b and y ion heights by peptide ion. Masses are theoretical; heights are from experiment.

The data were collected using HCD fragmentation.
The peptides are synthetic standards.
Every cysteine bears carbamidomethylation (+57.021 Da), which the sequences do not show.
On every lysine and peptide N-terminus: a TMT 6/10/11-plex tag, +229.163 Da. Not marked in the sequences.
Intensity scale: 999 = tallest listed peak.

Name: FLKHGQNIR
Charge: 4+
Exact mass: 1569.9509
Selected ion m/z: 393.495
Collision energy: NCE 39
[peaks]
175.119 / 400 <y1>
288.203 / 70 <y2>
328.885 / 20 <b4^3+>
347.892 / 30 <b5^3+>
361.219 / 10 <y7^3+>
362.696 / 50 <y6^2+>
377.239 / 300 <b1>
390.578 / 20 <b6^3+>
402.246 / 190 <y3>
424.294 / 999 <b3^2+>
428.592 / 10 <b7^3+>
490.323 / 150 <b2>
492.823 / 100 <b4^2+>
521.334 / 60 <b5^2+>
530.305 / 80 <y4>
541.325 / 30 <y7^2+>
587.326 / 340 <y5>
597.867 / 10 <y8^2+>
724.385 / 50 <y6>

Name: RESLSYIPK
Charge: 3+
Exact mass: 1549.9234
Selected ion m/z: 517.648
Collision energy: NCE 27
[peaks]
237.168 / 310 <y2^2+>
258.161 / 10 <b2^2+>
293.710 / 30 <y3^2+>
301.677 / 20 <b3^2+>
358.219 / 10 <b4^2+>
376.276 / 60 <y1>
401.735 / 80 <b5^2+>
473.328 / 999 <y2>
483.266 / 360 <b6^2+>
539.808 / 879 <b7^2+>
586.413 / 40 <y3>
749.476 / 10 <y4>
802.462 / 20 <b5>
836.508 / 10 <y5>
965.525 / 150 <b6>
1078.609 / 90 <b7>

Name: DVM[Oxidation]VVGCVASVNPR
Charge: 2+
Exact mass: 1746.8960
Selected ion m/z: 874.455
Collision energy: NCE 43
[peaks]
175.119 / 170 <y1>
272.172 / 310 <y2>
345.197 / 999 <b1>
386.215 / 60 <y3>
444.266 / 350 <b2>
485.283 / 50 <y4>
579.308 / 10 <y11^2+>
591.301 / 130 <b3>
643.352 / 60 <y6>
690.369 / 70 <b4>
742.421 / 70 <y7>
789.438 / 30 <b5>
846.459 / 20 <b6>
902.451 / 30 <y8>
959.473 / 130 <y9>
1006.490 / 20 <b7>
1058.541 / 100 <y10>
1157.609 / 60 <y11>

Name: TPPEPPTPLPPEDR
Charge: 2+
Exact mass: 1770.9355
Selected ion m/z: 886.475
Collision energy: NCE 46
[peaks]
175.119 / 999 <y1>
290.146 / 430 <y2>
331.218 / 589 <b1>
412.219 / 30 <y7^2+>
419.188 / 30 <y3>
428.271 / 30 <b2>
516.241 / 210 <y4>
559.796 / 40 <y10^2+>
613.294 / 789 <y5>
654.366 / 240 <b4>
726.378 / 80 <y6>
751.419 / 10 <b5>
823.431 / 430 <y7>
924.479 / 70 <y8>
949.519 / 20 <b7>
1021.531 / 150 <y9>
1118.584 / 260 <y10>
1344.679 / 20 <y12>
1441.732 / 10 <y13>

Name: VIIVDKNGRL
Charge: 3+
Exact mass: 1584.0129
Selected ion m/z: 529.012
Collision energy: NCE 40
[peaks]
132.102 / 120 <y1>
288.203 / 919 <y2>
329.239 / 759 <b1>
345.224 / 80 <y3>
408.766 / 999 <y5^2+>
442.323 / 959 <b2>
459.267 / 80 <y4>
466.280 / 80 <y6^2+>
515.814 / 280 <y7^2+>
555.407 / 719 <b3>
563.884 / 280 <b6^2+>
572.356 / 599 <y8^2+>
620.905 / 200 <b7^2+>
628.898 / 519 <y9^2+>
649.416 / 240 <b8^2+>
654.475 / 240 <b4>
769.502 / 559 <b5>
1030.621 / 120 <y7>
1143.705 / 120 <y8>
1256.789 / 80 <y9>

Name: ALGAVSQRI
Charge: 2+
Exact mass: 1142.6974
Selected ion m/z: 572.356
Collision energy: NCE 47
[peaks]
132.102 / 30 <y1>
288.203 / 70 <y2>
301.207 / 529 <b1>
414.291 / 200 <b2>
416.262 / 40 <y3>
471.313 / 569 <b3>
503.294 / 40 <y4>
506.809 / 30 <b8^2+>
542.350 / 999 <b4>
602.362 / 10 <y5>
641.418 / 250 <b5>
728.450 / 110 <b6>
730.421 / 190 <y7>
843.505 / 60 <y8>